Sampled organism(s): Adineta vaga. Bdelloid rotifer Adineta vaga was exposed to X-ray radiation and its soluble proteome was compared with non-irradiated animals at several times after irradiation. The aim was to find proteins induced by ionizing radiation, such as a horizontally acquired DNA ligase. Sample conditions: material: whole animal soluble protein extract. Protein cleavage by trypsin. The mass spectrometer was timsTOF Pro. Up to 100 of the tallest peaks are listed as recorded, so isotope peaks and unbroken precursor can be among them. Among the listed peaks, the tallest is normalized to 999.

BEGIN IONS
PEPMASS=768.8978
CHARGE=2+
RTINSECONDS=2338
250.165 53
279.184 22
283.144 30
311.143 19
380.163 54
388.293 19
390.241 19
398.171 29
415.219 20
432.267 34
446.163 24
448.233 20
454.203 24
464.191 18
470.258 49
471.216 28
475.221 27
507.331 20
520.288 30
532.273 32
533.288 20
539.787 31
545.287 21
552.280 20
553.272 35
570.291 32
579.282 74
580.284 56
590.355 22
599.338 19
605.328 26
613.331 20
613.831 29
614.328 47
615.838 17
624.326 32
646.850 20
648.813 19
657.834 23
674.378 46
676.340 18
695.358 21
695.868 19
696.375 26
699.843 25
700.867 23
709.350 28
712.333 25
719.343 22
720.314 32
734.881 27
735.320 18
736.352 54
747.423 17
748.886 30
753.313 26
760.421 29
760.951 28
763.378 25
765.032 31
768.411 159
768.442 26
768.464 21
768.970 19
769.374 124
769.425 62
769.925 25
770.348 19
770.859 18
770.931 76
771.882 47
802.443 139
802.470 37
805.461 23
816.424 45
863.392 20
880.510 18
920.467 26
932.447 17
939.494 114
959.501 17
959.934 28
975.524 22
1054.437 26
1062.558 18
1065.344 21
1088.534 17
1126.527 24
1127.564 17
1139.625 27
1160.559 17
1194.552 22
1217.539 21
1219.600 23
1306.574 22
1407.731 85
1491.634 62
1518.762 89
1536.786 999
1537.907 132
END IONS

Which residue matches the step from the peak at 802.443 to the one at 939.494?
The two peaks differ by 137.051; this matches histidine (H), residue mass 137.059.

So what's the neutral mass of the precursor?
1535.781 Da, i.e. (m/z − 1.00728) × 2.

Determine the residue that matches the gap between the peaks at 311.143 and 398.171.
The residue matching the gap of 87.028 is serine (S), residue mass 87.032.

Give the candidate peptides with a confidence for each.
FYSTVHGALESGIR
Confidence: 0.99

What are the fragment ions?
674.378 = y6, 802.443 = y8, 939.494 = y9, 470.258 = y9++, 1139.625 = y11, 613.831 = y12++, 695.358 = y13++, 311.143 = b2, 398.171 = b3, 863.392 = b8, 553.272 = b10++, 380.163 = b3-H2O, 283.144 = a2, 1536.786 = precursor

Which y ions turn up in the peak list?
y6, y8, y9, y11, y12 and y13.